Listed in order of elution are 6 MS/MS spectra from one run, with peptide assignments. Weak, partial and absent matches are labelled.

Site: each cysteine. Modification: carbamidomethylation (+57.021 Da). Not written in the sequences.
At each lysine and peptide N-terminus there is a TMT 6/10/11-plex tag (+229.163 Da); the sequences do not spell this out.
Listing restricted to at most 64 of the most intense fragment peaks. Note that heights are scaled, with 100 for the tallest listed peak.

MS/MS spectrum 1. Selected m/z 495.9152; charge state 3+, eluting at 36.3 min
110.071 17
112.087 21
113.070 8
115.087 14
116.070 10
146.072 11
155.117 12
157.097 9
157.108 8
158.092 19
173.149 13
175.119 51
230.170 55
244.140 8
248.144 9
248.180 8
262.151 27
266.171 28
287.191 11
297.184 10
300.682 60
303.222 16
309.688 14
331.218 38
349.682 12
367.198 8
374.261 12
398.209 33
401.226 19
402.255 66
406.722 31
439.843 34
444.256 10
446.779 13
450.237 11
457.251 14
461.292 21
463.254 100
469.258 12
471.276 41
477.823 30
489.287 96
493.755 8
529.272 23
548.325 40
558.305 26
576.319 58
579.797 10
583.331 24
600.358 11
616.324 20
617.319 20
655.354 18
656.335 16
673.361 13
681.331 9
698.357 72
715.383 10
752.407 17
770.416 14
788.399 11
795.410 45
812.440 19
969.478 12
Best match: TASSPDS(+79.97)LRSR
Confidence: probable, 95%
Chemical formula: C54[13C]4H102N18[15N]O24P | Cleavages seen: 8 of 10
Marked peaks: immonium R-NH3 112.09 | y1-H2O+ 157.11 | y1-NH3+ 158.09 | y1+ 175.12 | intact tag 230.17 | y2-H2O+ 244.14 | y2+ 262.15 | y4++ 266.17 | y5-H3PO4++ 300.68 | a1+ 303.22 | b1+ 331.22 | a2+ 374.26 | y3-NH3+ 401.23 | b2+ 402.26 | y7-H3PO4++ 406.72 | y8-H3PO4++ 450.24 | a3+ 461.29 | parent-H3PO4+++ 463.25 | b3-H2O+ 471.28 | b3+ 489.29 | y9-H3PO4++ 493.76 | y10-H3PO4++ 529.27 | a4+ 548.33 | b4-H2O+ 558.31 | b4+ 576.32 | y5-H3PO4+ 600.36 | y6-H3PO4+ 715.38 | b6+ 788.40 | y7-H3PO4+ 812.44

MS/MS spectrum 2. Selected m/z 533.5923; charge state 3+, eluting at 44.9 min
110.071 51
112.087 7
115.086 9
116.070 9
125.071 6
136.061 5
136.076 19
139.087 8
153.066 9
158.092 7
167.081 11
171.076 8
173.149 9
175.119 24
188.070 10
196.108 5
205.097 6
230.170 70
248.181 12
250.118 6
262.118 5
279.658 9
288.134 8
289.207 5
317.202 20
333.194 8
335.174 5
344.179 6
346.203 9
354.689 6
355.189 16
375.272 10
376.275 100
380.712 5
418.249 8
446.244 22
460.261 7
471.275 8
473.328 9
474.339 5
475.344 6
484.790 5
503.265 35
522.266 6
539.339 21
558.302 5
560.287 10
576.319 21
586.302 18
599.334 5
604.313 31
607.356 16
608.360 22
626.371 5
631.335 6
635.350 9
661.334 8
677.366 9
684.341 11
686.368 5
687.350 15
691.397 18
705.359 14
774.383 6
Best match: SEGTTS(+79.97)TSYK
Confidence: outside chance, 35%
Other possibilities: SEGTTST(+79.97)SYK (outside chance, 25%); SEGTTSTS(+79.97)YK (outside chance, 20%); SEGTT(+79.97)STSYK (outside chance, 5%)
The peaks do not settle the modification site.
Species: Homo sapiens
Marked peaks for the first candidate: immonium Y 136.08 | intact tag 230.17 | a1+ 289.21 | b1+ 317.20 | y1+ 376.28 | a2+ 418.25 | b2+ 446.24 | b3+ 503.27 | y2+ 539.34 | a4+ 576.32 | b4-H2O+ 586.30 | b4+ 604.31 | y3-H2O+ 608.36 | y3+ 626.37 | a5+ 677.37 | b5-H2O+ 687.35 | b5+ 705.36 | b6-H3PO4+ 774.38

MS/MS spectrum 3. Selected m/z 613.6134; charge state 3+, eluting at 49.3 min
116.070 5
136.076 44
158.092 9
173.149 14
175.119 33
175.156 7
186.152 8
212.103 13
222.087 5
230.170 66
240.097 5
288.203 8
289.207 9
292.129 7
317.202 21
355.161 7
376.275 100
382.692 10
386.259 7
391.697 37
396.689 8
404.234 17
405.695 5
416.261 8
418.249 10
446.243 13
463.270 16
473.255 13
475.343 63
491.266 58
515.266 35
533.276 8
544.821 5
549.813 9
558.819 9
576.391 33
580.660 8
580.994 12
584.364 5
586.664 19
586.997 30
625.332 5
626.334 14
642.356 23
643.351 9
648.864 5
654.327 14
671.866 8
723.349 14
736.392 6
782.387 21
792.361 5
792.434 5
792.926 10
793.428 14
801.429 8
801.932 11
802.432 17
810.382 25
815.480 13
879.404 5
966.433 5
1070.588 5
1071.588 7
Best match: SSSYS(+79.97)SSS(+79.97)TTVK
Confidence: outside chance, 35%
Other possibilities: SSSYS(+79.97)SS(+79.97)STTVK (outside chance, 25%); SSSYS(+79.97)SSST(+79.97)TVK (outside chance, 15%); SSSYSS(+79.97)SS(+79.97)TTVK (outside chance, 10%)
The peaks do not settle the modification site.
Marked peaks for the first candidate: immonium Y 136.08 | intact tag 230.17 | a1+ 289.21 | b1+ 317.20 | y1+ 376.28 | b2+ 404.23 | a3+ 463.27 | b3-H2O+ 473.26 | y2+ 475.34 | b3+ 491.27 | y3+ 576.39 | a4+ 626.33 | b4+ 654.33 | b5-H3PO4+ 723.35 | b6-H3PO4+ 810.38

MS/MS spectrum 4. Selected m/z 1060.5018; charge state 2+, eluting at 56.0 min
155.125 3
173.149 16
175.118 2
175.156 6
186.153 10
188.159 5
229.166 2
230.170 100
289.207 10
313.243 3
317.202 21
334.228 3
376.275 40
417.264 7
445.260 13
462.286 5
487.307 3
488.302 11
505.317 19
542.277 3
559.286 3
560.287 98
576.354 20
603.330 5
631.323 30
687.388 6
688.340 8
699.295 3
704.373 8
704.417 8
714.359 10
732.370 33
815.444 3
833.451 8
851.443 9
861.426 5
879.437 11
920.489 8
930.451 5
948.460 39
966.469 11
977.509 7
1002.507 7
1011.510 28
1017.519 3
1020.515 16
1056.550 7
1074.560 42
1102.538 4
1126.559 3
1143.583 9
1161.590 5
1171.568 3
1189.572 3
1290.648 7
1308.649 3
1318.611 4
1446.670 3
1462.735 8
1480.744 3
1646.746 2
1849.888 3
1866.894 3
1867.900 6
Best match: SQDATFS(+79.97)PGSEQAEK
Confidence: secure, 99%
Chemical formula: C81[13C]8H141N20[15N]2O35P | Cleavages seen: 14 of 14 | Species: Homo sapiens
Marked peaks: intact tag 230.17 | a1+ 289.21 | b1+ 317.20 | y1+ 376.28 | a2+ 417.26 | b2+ 445.26 | y2-H2O+ 487.31 | y2+ 505.32 | b3-H2O+ 542.28 | b3+ 560.29 | y3+ 576.35 | a4+ 603.33 | b4+ 631.32 | y4-NH3+ 687.39 | a5+ 704.37 | y4+ 704.42 | b5-H2O+ 714.36 | b5+ 732.37 | y5-H2O+ 815.44 | y5+ 833.45 | a6+ 851.44 | b6-H2O+ 861.43 | b6+ 879.44 | y6+ 920.49 | b7-H3PO4+ 948.46 | y7+ 977.51 | parent-H3PO4++ 1011.51 | y8-H2O+ 1056.55 | y8+ 1074.56 | b9-H3PO4+ 1102.54 | y9-H3PO4+ 1143.58 | b10-H3PO4+ 1189.57 | y10-H3PO4+ 1290.65 | b11-H3PO4+ 1318.61 | b12-H3PO4+ 1446.67 | y12-H3PO4+ 1462.74 | b14-H3PO4+ 1646.75

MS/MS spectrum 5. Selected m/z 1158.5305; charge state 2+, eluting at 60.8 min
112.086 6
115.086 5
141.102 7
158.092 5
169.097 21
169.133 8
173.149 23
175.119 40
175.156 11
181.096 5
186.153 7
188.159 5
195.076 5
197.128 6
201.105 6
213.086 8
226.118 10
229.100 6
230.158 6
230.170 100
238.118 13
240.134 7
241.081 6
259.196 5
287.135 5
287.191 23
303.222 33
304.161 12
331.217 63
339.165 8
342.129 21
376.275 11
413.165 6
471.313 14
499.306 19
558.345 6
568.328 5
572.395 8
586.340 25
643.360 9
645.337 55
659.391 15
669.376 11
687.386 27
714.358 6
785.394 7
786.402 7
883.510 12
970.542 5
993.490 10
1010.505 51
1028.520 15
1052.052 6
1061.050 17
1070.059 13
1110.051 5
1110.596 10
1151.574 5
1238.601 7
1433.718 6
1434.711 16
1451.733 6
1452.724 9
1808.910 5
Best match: TPASTPVSGT(+79.97)PQAS(+79.97)PMIER
Confidence: secure, 98%
Chemical formula: C89[13C]4H157N24[15N]O37P2S | Cleavages seen: 9 of 18 | Species: Homo sapiens
Marked peaks: immonium R-NH3 112.09 | int. PA-CO 141.10 | y1-NH3+ 158.09 | int. PA 169.10 | int. PV-CO 169.13 | y1+ 175.12 | int. PV 197.13 | int. PM-CO 201.11 | int. PQ 226.12 | int. PM 229.10 | intact tag 230.17 | y2-NH3+ 287.14 | a1+ 303.22 | y2+ 304.16 | b1+ 331.22 | a3+ 471.31 | b3+ 499.31 | a4+ 558.35 | b4-H2O+ 568.33 | b4+ 586.34 | y5+ 645.34 | a5+ 659.39 | b5-H2O+ 669.38 | b5+ 687.39 | y6-H3PO4+ 714.36 | y7-H3PO4+ 785.39 | y7-H3PO4+ iso1 786.40 | b7+ 883.51 | b8+ 970.54 | y9-H3PO4+ 1010.51 | b10-H3PO4+ 1110.60

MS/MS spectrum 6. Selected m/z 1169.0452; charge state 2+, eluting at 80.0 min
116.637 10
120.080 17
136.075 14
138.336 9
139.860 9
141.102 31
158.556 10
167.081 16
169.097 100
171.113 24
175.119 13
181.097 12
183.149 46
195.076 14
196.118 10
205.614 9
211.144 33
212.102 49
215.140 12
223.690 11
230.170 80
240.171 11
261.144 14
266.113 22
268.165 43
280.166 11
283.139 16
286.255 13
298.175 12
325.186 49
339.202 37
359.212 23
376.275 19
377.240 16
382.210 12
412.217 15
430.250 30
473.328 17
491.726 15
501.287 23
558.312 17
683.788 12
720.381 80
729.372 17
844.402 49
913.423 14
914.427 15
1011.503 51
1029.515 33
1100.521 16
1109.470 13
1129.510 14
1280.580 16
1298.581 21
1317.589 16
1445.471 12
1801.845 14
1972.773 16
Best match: EAAGGNDSSGATS(+79.97)PINPAVALE
Confidence: uncertain, 45%
Other possibilities: EAAGGNDS(+79.97)SGATSPINPAVALE (outside chance, 20%); EAAGGNDSS(+79.97)GATSPINPAVALE (outside chance, 15%); EAAGGNDSSGAT(+79.97)SPINPAVALE (outside chance, 5%)
The peaks do not settle the modification site.
Species: Homo sapiens
Marked peaks for the first candidate: intact tag 230.17 | y2+ 261.14 | b1+ 359.21 | b2+ 430.25 | b3+ 501.29 | b4+ 558.31 | b6+ 729.37 | b7+ 844.40 | b8-H2O+ 913.42 | b8-H2O+ iso1 914.43 | b11-NH3+ 1129.51

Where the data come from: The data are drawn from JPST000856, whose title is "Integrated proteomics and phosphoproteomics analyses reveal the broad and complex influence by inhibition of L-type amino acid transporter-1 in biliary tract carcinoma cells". Origin (species): Homo sapiens. Sample conditions: strain: HuCCT1; material: biliary tract cancer cells; extract: IMAC phosphopeptide enrichment. The sample was digested using trypsin. Data acquired on Q Exactive.